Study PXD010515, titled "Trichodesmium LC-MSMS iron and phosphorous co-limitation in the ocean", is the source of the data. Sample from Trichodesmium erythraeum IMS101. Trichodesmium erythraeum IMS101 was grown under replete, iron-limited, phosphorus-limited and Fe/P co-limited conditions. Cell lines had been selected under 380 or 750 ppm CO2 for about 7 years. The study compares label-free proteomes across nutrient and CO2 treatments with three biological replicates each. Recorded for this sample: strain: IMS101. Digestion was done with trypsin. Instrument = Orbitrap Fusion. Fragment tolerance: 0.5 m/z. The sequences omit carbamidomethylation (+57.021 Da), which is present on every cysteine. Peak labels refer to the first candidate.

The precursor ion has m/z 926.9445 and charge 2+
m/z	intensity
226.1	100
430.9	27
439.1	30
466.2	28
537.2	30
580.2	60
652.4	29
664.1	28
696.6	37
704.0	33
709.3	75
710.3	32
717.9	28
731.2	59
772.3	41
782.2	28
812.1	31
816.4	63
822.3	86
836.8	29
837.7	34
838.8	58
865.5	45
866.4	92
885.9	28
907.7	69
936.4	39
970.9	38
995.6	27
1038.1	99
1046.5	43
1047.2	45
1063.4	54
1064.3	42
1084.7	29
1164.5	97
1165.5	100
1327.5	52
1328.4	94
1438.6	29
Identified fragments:
466.2: y3
580.2: y4
709.3: y5
822.3: y6
1063.4: y8
1164.5: y9
1327.5: y10
664.1: y10²⁺
1438.6: y11-NH3
710.3: y5+i
1064.3: y8+i
Interpretation: GENPQYTQLIENYQR (prob. 99%)
Mods: none; Molecular formula: C80H121N23O28; Mass error: -0.4 ppm; Cleavages seen: 7 of 14; From protein: Uncharacterized protein (Tery_2807, Q110U1); Protein positions: 136-150; Order not fixed by the main ion series: G1-Q5, Q8-L9, Y13-R15